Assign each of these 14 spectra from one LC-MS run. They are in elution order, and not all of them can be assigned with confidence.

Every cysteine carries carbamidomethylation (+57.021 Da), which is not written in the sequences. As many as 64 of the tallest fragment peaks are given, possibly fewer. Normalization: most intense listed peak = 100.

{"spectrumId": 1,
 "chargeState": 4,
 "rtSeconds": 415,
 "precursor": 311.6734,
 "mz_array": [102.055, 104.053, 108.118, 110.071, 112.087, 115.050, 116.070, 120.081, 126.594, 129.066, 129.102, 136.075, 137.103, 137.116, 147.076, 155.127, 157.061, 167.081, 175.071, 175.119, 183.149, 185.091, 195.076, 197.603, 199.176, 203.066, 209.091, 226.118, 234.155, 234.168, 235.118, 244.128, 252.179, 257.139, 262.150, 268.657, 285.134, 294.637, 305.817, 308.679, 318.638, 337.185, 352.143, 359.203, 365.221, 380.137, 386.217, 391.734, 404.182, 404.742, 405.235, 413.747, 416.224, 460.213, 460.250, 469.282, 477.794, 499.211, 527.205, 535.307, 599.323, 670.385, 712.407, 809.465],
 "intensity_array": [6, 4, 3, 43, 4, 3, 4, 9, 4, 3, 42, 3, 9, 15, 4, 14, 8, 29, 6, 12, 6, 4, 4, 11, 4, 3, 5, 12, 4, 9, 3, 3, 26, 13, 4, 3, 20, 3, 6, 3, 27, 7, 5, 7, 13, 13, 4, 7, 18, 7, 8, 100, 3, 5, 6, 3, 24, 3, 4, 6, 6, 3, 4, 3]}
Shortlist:
- SSDKPIRTPSR - almost certain, 99%
Calculated mass: 1242.6680 Da
Error: -2.9 ppm
Species: Homo sapiens
Measured neutral mass: 1242.664 Da
Labelled peaks: y7++ at 413.747; y8++ at 477.794; y6++ at 365.221; y1 at 175.119; y7-NH3++ at 405.235; b2-H2O at 157.061; y7-H2O++ at 404.742; y3 at 359.203; y5-NH3 at 599.323; b2 at 175.071; y9++ at 535.307; y4 at 460.250; y2 at 262.150; y6-NH3 at 712.407; a2 at 147.076; y10+++ at 386.217; Imm-R-NH3 at 112.087; y7-NH3 at 809.465; y8-NH3++ at 469.282; y5++ at 308.679

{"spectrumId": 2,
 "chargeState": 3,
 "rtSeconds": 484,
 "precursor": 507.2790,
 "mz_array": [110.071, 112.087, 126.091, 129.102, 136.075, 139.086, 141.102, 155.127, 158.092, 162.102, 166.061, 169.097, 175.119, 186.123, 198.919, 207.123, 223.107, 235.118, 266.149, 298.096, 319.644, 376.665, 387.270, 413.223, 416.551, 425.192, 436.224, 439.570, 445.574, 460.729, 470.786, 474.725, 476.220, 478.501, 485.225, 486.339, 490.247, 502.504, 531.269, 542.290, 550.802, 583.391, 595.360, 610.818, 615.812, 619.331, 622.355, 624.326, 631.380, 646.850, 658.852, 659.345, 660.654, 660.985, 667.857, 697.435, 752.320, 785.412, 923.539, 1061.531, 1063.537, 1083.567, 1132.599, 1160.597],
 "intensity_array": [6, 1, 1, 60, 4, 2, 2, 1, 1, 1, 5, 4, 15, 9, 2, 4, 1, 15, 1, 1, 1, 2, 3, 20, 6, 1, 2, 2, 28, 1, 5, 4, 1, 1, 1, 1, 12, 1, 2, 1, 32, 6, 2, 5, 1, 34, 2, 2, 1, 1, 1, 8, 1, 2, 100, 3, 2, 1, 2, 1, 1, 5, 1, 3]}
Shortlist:
- GKPHCSRNPVLVR - almost certain, 99%
Calculated mass: 1518.8201 Da
Error: -3.3 ppm
Species: Homo sapiens
Measured neutral mass: 1518.815 Da
Labelled peaks: y11++ at 667.857; y10++ at 619.331; y9++ at 550.802; y11+++ at 445.574; y10+++ at 413.223; y1 at 175.119; int(PH) at 235.118; b2 at 186.123; y11-NH3++ at 659.345; y5 at 583.391; Imm-H at 110.071; y8++ at 470.786; y9-NH3 at 1083.567; y10-NH3++ at 610.818; b2-NH3 at 169.097; int(PH-CO) at 207.123; y3 at 387.270; y6 at 697.435; int(PHCSRN) at 752.320; y8-NH3 at 923.539; y4 at 486.339; Imm-R-NH3 at 112.087; y1-NH3 at 158.092; y9-NH3++ at 542.290; y11-H2O++ at 658.852; int(HC) at 298.096; b3-NH3 at 266.149

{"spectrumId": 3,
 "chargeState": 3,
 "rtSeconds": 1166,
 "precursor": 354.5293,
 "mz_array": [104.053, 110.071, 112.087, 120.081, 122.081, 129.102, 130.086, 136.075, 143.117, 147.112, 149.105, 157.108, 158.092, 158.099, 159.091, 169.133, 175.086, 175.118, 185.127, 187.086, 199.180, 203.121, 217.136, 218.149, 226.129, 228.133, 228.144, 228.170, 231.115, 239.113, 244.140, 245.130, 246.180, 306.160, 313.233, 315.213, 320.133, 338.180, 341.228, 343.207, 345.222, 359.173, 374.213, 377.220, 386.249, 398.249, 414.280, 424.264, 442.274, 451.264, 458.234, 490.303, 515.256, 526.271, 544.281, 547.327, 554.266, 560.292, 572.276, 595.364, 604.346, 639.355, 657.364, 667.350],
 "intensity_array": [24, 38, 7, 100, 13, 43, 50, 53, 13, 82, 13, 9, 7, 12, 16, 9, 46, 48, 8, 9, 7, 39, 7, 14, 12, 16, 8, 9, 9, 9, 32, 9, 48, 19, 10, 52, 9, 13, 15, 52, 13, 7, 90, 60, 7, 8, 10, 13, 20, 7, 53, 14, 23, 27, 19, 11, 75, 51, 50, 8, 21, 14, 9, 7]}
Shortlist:
- RSVDGGLMVK - almost certain, 99%
Calculated mass: 1060.5699 Da
Error: -3.6 ppm
Species: Homo sapiens
Measured neutral mass: 1060.566 Da
Labelled peaks: y1 at 147.112; b6-H2O at 554.266; y3 at 377.220; b4 at 458.234; b3 at 343.207; a3 at 315.213; b6 at 572.276; y1-NH3 at 130.086; y2 at 246.180; y1-H2O at 129.102; int(MV-CO) at 203.121; b2 at 244.140; Imm-M at 104.053; b5 at 515.256; y6 at 604.346; a6 at 544.281; int(GGL) at 228.133; y4 at 490.303; b2-H2O at 226.129; y5 at 547.327; int(LM) at 245.130; y2-H2O at 228.170; int(MV) at 231.115; Imm-R-NH3 at 112.087; int(LM-CO) at 217.136; int(GGLM) at 359.173; b7-H2O at 667.350

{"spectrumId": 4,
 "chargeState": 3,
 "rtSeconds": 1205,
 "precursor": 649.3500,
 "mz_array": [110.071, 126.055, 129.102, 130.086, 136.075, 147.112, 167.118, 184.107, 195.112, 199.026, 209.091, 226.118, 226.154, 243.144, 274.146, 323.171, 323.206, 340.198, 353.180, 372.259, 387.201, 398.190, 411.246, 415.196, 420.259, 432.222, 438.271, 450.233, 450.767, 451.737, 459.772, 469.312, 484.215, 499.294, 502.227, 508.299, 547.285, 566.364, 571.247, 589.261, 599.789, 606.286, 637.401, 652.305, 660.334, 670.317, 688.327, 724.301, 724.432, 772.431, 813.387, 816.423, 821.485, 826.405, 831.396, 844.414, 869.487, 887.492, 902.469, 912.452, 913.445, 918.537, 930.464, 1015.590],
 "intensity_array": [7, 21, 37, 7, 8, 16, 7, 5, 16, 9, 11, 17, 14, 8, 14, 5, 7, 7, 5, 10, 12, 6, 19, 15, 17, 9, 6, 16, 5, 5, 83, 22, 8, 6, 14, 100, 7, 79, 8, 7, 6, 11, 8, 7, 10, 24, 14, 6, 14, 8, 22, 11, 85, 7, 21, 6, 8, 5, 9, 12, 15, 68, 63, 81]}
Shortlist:
- NKPGPYSSVPPPSAPPPKK with an M+1 precursor - highly likely, 90%
Calculated mass: 1944.0469 Da
Species: Homo sapiens
Measured neutral mass: 1945.028 Da (M+1 peak)
Labelled peaks: y10++ at 508.299; y8 at 821.485; y9++ at 459.772; y10 at 1015.590; y5 at 566.364; y9 at 918.537; b9 at 930.464; y1-H2O at 129.102; y4 at 469.312; b8-H2O at 813.387; b8 at 831.396; y8++ at 411.246; b2-NH3 at 226.118; int(PPPK) at 420.259; int(PPPSA) at 450.233; y1 at 147.112; int(PP) at 195.112; int(PGPY) at 415.196; b9-NH3 at 913.445; int(PGPYS) at 502.227; int(KP) at 226.154; y7 at 724.432; b9-H2O at 912.452; y3 at 372.259; a9 at 902.469; b2 at 243.144; y6 at 637.401; Imm-Y at 136.075; int(PGPYSS) at 589.261; b3 at 340.198; y1-NH3 at 130.086; int(PPPSAP) at 547.285; int(PPK) at 323.206; int(PP-CO) at 167.118; y10-H2O++ at 499.294; y9-H2O++ at 450.767; b3-NH3 at 323.171; int(PPSA) at 353.180

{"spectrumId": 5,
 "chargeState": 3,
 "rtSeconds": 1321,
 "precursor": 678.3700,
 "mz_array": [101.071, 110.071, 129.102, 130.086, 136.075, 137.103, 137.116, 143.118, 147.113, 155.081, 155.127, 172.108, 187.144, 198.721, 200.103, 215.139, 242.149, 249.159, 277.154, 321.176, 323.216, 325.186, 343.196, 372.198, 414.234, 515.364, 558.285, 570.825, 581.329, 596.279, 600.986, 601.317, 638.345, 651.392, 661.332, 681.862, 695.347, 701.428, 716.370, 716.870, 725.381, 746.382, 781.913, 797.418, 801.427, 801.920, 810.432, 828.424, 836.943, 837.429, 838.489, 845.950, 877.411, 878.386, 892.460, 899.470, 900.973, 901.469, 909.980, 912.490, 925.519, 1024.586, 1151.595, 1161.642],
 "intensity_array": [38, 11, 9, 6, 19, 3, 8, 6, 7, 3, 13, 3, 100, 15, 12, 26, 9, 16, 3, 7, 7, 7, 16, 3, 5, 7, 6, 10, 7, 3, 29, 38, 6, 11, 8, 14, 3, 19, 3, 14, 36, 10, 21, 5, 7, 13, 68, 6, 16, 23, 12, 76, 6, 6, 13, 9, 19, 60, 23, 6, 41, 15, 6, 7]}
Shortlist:
- TLQAGLSSNHVSHGEVLRK - highly likely, 90%
Calculated mass: 2032.0814 Da
Error: +3.3 ppm
Species: Homo sapiens
Measured neutral mass: 2032.088 Da
Labelled peaks: a2 at 187.144; y16++ at 845.950; y15++ at 810.432; y17-NH3++ at 901.469; y8 at 925.519; Imm-Q at 101.071; y13++ at 725.381; b2 at 215.139; y17++ at 909.980; y16-NH3++ at 837.429; y14++ at 781.913; y6 at 701.428; y17-H2O++ at 900.973; b3 at 343.196; y16-H2O++ at 836.943; y9 at 1024.586; y13-NH3++ at 716.870; y12++ at 681.862; y15-NH3++ at 801.920; int(QA) at 200.103; y7 at 838.489; Imm-H at 110.071; y1-H2O at 129.102; int(LQ) at 242.149; b3-H2O at 325.186; y10++ at 581.329; y1 at 147.113; y4 at 515.364; y10 at 1161.642; y15-H2O++ at 801.427; y11++ at 638.345; y1-NH3 at 130.086; b4 at 414.234; y13-H2O++ at 716.370; b14++ at 695.347; int(QA-CO) at 172.108

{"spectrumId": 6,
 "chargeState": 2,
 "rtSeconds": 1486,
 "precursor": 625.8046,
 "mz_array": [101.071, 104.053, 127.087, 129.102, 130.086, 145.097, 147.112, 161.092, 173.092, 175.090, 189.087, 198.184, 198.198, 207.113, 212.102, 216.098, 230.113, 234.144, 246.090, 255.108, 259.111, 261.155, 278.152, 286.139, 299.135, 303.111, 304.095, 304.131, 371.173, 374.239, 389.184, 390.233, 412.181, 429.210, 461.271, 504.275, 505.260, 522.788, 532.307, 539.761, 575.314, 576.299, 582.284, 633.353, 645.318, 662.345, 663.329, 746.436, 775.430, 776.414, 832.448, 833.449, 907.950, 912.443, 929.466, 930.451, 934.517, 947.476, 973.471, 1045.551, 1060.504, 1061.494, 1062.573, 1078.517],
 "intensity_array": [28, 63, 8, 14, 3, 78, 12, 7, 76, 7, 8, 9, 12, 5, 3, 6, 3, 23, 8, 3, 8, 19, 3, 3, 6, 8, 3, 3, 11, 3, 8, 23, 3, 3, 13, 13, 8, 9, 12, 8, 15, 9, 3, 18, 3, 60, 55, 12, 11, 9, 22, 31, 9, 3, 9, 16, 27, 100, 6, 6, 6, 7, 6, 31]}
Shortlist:
- TAMN(deam)GISANGVSK - almost certain, 98%
Calculated mass: 1249.5973 Da
Error: -2.1 ppm
Species: Homo sapiens
Measured neutral mass: 1249.595 Da
Labelled peaks: y10 at 947.476; a2 at 145.097; b2 at 173.092; Imm-M at 104.053; y7 at 662.345; y11 at 1078.517; y2 at 234.144; y4 at 390.233; y9 at 832.448; y10-NH3 at 930.451; y6 at 575.314; y1-H2O at 129.102; y5 at 504.275; y1 at 147.112; y8 at 775.430; y10-H2O at 929.466; y11++ at 539.761; y11-NH3 at 1061.494; y11-H2O at 1060.504; b3 at 304.131; y1-NH3 at 130.086; int(N(deam)GI) at 286.139; y7-NH3 at 645.318; int(MN(deam)G) at 304.095

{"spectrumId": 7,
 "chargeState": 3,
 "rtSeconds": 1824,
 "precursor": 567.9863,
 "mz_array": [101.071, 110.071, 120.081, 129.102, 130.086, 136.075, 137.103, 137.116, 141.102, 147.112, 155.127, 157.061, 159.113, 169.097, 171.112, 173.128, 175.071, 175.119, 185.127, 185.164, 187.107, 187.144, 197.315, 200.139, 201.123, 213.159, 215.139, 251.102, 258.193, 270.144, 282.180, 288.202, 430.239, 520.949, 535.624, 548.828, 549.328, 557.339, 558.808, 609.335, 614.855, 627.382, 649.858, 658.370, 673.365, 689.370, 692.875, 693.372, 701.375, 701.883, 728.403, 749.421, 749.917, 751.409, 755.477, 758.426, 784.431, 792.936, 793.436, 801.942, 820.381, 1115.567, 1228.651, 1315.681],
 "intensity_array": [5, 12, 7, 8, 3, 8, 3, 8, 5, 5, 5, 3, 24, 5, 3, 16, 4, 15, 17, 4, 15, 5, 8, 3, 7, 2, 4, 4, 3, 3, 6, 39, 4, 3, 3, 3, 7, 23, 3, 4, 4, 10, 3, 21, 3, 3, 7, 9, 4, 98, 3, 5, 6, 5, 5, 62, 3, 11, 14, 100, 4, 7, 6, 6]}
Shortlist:
- VSLSSDTTRKPLEIR - almost certain, 99%
Calculated mass: 1700.9421 Da
Error: -3.0 ppm
Species: Homo sapiens
Measured neutral mass: 1700.937 Da
Labelled peaks: y14++ at 801.942; y12++ at 701.883; y13++ at 758.426; y2 at 288.202; a2 at 159.113; y9++ at 557.339; y11++ at 658.370; int(SL-CO) at 173.128; b2 at 187.107; y1 at 175.119; y14-NH3++ at 793.436; y14-H2O++ at 792.936; y5 at 627.382; y12-NH3++ at 693.372; y12-H2O++ at 692.875; int(SL) at 201.123; y13-NH3++ at 749.917; b3-H2O at 282.180; y6 at 755.477; b2-H2O at 169.097; y13-H2O++ at 749.421; int(SS) at 175.071; y10++ at 614.855; y9-NH3++ at 548.828; y11-NH3++ at 649.858; int(SS-H2O) at 157.061

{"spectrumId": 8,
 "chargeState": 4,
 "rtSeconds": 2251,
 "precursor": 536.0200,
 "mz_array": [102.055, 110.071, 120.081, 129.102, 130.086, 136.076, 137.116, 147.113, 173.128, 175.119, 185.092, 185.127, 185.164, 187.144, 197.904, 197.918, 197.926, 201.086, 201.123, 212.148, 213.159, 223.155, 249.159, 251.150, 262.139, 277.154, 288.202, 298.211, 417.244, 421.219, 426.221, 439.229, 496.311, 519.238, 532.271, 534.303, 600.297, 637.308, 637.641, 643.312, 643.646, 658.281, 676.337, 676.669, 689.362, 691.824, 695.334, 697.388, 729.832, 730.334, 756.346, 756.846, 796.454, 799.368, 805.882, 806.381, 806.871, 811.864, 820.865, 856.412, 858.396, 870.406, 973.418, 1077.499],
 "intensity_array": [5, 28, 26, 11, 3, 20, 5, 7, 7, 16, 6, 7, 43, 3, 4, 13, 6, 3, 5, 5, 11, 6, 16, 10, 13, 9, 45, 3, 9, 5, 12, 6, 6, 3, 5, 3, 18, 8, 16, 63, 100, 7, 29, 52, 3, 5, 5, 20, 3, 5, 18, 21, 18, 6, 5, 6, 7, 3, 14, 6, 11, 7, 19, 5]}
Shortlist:
- LVEAIRTN(deam)YNDRYDEIR - more likely than not, 65%
- LVEAIRTNYN(deam)DRYDEIR - less likely, 30%
Same sequence; the site is what is uncertain.
Species: Homo sapiens
Measured neutral mass: 2140.051 Da
Labelled peaks, assuming the first: y15+++ at 643.646; y16+++ at 676.669; y2 at 288.202; a2 at 185.164; Imm-Y at 136.076; y1 at 175.119; y6++ at 426.221; b2 at 213.159; y3 at 417.244; b11-NH3++ at 637.308; y12-H2O++ at 799.368; y4 at 532.271; y5 at 695.334; Imm-E at 102.055

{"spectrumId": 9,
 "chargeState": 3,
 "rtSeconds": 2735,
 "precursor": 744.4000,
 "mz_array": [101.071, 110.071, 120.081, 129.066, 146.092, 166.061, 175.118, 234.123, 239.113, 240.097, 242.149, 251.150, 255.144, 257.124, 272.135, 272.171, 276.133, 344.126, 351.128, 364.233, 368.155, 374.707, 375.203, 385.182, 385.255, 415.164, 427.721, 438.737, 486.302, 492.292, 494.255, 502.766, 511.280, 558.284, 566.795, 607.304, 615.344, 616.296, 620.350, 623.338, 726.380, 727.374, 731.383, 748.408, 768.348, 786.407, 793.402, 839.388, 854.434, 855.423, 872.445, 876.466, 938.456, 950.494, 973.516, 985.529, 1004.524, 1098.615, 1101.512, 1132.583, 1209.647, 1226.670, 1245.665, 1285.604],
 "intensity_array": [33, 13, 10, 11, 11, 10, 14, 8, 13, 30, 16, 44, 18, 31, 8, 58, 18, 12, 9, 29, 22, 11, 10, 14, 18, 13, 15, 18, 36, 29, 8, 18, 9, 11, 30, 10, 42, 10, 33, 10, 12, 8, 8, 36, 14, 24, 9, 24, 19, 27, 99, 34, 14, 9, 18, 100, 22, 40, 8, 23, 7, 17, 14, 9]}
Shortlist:
- IHLQQQQQQLLQEETLPR with an M+1 precursor - highly likely, 90%
Calculated mass: 2229.1866 Da
Species: Homo sapiens
Measured neutral mass: 2230.178 Da (M+1 peak)
Labelled peaks: y8 at 985.529; y7 at 872.445; y2 at 272.171; b2 at 251.150; y5 at 615.344; y9 at 1098.615; y4 at 486.302; b6 at 748.408; b7 at 876.466; Imm-Q at 101.071; b5 at 620.350; int(QQ) at 257.124; b9++ at 566.795; b3 at 364.233; b4 at 492.292; y7-NH3 at 855.423; b9 at 1132.583; b8 at 1004.524; y7-H2O at 854.434; b8++ at 502.766; b7++ at 438.737; y3 at 385.255; y2-NH3 at 255.144; y10 at 1226.670; int(LQ) at 242.149; y7-H2O++ at 427.721; b10 at 1245.665; int(QQQ) at 385.182; y1 at 175.118; Imm-H at 110.071; y6-H2O at 726.380; b9-NH3++ at 558.284; b6++ at 374.707; b10++ at 623.338; b8-NH3++ at 494.255; b6-NH3 at 731.383; y10-NH3 at 1209.647

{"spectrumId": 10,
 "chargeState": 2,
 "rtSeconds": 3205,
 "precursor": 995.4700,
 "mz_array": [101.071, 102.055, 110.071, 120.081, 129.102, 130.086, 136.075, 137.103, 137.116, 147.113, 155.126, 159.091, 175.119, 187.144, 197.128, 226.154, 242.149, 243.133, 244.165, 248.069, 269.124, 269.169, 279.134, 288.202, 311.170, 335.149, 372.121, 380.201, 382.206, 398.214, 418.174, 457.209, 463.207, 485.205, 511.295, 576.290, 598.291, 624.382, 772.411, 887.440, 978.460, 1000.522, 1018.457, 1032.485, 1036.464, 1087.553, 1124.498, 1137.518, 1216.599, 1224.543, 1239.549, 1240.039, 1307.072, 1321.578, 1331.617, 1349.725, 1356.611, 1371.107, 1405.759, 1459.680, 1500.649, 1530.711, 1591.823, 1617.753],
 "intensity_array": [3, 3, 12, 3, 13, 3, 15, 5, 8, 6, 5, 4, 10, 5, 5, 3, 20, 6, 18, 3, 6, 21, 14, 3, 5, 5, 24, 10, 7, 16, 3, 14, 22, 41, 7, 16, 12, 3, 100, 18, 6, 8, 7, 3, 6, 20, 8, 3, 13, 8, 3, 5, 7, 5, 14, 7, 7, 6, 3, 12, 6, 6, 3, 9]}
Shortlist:
- AGIMSAQDESLDPVIQCR - almost certain, 99%
Calculated mass: 1988.9296 Da
Error: -2.1 ppm
Species: Homo sapiens
Measured neutral mass: 1988.925 Da
Labelled peaks: y6 at 772.411; y3 at 463.207; y9 at 1087.553; b3 at 242.149; y7 at 887.440; y4 at 576.290; y11 at 1331.617; y10 at 1216.599; y12 at 1459.680; y1 at 175.119; y14 at 1617.753; y8 at 1000.522; y13 at 1530.711; y2 at 335.149; int(PV) at 197.128; a2 at 101.071; Imm-E at 102.055; int(MSAQ) at 418.174

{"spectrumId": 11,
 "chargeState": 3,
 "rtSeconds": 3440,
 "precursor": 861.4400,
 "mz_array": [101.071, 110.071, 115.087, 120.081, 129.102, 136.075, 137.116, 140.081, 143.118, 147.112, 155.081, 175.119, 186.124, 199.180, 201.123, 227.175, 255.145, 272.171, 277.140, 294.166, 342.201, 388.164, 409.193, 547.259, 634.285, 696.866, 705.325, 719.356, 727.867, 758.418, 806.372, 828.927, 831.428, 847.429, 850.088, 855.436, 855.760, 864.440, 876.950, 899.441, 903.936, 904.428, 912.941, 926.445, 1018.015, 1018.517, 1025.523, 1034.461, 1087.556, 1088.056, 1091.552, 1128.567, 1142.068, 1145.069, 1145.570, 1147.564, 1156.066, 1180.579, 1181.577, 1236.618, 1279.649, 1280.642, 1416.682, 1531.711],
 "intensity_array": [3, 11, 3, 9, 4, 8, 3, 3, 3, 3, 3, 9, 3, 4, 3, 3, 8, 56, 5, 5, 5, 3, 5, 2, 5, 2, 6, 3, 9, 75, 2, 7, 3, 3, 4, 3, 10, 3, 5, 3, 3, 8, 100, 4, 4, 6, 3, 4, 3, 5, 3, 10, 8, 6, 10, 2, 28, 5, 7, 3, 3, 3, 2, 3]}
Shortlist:
- HRDFLQEVCLRPSADPIFEPR - highly likely, 90%
Calculated mass: 2581.2860 Da
Error: +4.7 ppm
Species: Homo sapiens
Measured neutral mass: 2581.298 Da
Labelled peaks: b15++ at 912.941; y6 at 758.418; y2 at 272.171; b19++ at 1156.066; Imm-H at 110.071; y19++ iso1 at 1145.570; parent-NH3+++ at 855.760; y10 at 1128.567; y1 at 175.119; b11++ at 727.867; Imm-F at 120.081; y2-NH3 at 255.145; b15-NH3++ at 904.428; y14++ at 828.927; y19++ at 1145.069; b17++ iso1 at 1018.517; b2 at 294.166; b3 at 409.193; y18++ iso1 at 1088.056; b2-NH3 at 277.140; b7 at 926.445; b17++ at 1018.015; b18++ at 1091.552; b11-NH3++ at 719.356; Imm-Q at 101.071; b15-H2O++ at 903.936; y18++ at 1087.556; b8 at 1025.523; b14++ at 855.436

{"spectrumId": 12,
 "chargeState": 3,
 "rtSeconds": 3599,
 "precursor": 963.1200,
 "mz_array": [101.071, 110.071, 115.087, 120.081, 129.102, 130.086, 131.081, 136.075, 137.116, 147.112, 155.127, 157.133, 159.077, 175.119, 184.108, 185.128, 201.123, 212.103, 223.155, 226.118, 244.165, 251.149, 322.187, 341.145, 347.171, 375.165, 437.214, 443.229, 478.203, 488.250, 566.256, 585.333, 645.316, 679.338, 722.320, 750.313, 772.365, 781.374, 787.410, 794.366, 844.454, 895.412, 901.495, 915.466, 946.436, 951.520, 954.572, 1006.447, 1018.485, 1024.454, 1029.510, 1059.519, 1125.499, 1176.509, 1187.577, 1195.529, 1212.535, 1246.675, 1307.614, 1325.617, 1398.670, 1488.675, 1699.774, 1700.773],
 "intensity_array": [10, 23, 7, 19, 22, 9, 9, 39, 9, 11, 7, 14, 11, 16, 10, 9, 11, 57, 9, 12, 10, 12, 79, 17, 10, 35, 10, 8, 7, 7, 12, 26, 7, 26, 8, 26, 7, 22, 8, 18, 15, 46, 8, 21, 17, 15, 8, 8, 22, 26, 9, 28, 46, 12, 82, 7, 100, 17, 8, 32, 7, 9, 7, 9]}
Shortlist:
- SANPQDHPVIQPNYLSTETDIEDFR with an M+1 precursor - highly likely, 90%
Calculated mass: 2885.3468 Da
Species: Homo sapiens
Measured neutral mass: 2886.338 Da (M+1 peak)
Labelled peaks: y10 at 1212.535; b11 at 1187.577; y2 at 322.187; int(NP) at 212.103; y7 at 895.412; y9 at 1125.499; Imm-Y at 136.075; int(PNY) at 375.165; y11 at 1325.617; b10 at 1059.519; y8 at 1024.454; b7 at 750.313; y5 at 679.338; Imm-H at 110.071; b14++ at 781.374; Imm-F at 120.081; y6 at 794.366; b9 at 946.436; int(PQD) at 341.145; y1 at 175.119; int(PQ) at 226.118; y4 at 566.256; b2 at 159.077; int(LS) at 201.123; Imm-Q at 101.071; int(NP-CO) at 184.108; y3 at 437.214; a2 at 131.081; y14 iso1 at 1700.773; y12 at 1488.675; y22++ at 1307.614; y8-H2O at 1006.447; a7 at 722.320; y14 at 1699.774; b13 at 1398.670; int(PNYL) at 488.250; b14-H2O++ at 772.365; int(PQDH) at 478.203

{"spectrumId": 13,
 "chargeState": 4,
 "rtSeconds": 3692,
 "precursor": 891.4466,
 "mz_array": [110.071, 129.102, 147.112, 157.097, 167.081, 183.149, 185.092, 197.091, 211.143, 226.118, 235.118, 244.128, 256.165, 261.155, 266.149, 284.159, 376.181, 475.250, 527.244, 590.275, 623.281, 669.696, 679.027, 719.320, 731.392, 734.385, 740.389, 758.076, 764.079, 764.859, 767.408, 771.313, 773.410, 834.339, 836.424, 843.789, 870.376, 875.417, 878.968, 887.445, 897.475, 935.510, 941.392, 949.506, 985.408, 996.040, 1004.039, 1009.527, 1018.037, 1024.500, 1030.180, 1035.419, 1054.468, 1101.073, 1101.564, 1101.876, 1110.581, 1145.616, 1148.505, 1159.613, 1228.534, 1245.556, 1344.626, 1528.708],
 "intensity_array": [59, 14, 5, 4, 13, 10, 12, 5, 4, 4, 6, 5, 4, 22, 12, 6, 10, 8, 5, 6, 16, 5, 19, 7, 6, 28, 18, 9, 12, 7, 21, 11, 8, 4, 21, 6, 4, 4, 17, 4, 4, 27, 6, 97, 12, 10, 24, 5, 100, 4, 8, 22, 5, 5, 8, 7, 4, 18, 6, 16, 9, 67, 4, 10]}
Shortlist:
- LEAERFENLREIGNLLHPSVPISNDEDVDNK - almost certain, 99%
Calculated mass: 3561.7700 Da
Error: -3.6 ppm
Species: Homo sapiens
Measured neutral mass: 3561.757 Da
Labelled peaks: b17++ at 1018.037; b16++ at 949.506; y11 at 1245.556; Imm-H at 110.071; y2 at 261.155; y9 at 1035.419; b14++ at 836.424; b17+++ at 679.027; b19+++ at 740.389; y11++ at 623.281; b20++ at 1159.613; y1-H2O at 129.102; int(PS-H2O) at 167.081; int(PSV-H2O) at 266.149; int(PS) at 185.092; y14 at 1528.708; int(PI-CO) at 183.149; y3 at 376.181; y11-NH3 at 1228.534; y4 at 475.250; b27+++ at 1030.180; b20+++ at 773.410; y14++ at 764.859; y6 at 719.320; y5 at 590.275; int(PSV) at 284.159; y10 at 1148.505; int(HP) at 235.118; b17-NH3++ at 1009.527; b19-H2O++ at 1101.073; y1 at 147.112; y2-NH3 at 244.128; int(PISND) at 527.244; int(PI) at 211.143; y12 at 1344.626; int(PS-CO) at 157.097; y7 at 834.339; b7 at 875.417

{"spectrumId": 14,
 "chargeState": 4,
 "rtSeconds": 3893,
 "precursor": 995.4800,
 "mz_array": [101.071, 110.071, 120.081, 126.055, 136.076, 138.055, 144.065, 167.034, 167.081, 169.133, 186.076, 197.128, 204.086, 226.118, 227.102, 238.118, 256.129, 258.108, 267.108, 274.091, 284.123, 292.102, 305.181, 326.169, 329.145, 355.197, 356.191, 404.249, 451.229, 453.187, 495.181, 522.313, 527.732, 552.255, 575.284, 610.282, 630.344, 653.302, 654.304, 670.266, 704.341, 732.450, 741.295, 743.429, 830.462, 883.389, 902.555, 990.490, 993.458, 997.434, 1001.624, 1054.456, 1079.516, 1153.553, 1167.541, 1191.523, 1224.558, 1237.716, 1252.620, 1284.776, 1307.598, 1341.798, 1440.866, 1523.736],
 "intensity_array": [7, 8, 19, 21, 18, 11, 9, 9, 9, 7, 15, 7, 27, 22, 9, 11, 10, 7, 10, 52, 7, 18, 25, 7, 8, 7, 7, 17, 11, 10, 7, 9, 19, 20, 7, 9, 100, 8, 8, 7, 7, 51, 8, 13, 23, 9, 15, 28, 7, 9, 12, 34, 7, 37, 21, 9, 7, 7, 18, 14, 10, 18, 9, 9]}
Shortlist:
- HEWVTTENGIGTVGISN(deam)FAQEALGDVVYCSLPEVGTK - about even, 55%
- HEWVTTENGIGTVGISNFAQ(deam)EALGDVVYCSLPEVGTK - less likely, 30%
- HEWVTTENGIGTVGISNFAQEALGDVVYCSLPEVGTK with an M+1 precursor - less likely, 10%
Species: Homo sapiens
Measured neutral mass: 3977.891 Da
Labelled peaks, assuming the first: y6 at 630.344; y10 at 1153.553; b9 at 1054.456; y9 at 990.490; y3 at 305.181; y8 at 830.462; b10 at 1167.541; b4 at 552.255; Imm-F at 120.081; b9++ at 527.732; y11 at 1252.620; Imm-Y at 136.076; y4 at 404.249; y7 at 743.429; b2 at 267.108; b3 at 453.187; b12-H2O at 1307.598; b7 at 883.389; y14 at 1523.736; int(PE) at 227.102; b8 at 997.434; b12-H2O++ at 654.304; b5 at 653.302; Imm-H at 110.071; int(AQE) at 329.145; int(PEV) at 326.169; int(QE) at 258.108; b11 at 1224.558; Imm-Q at 101.071

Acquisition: The sample material stems from Homo sapiens. Experimental condition: strain: HEK293; material: cells; extract: total proteome; method: SILAC labelling; fraction: 02. The digest was prepared with trypsin. Frag. method: HCD.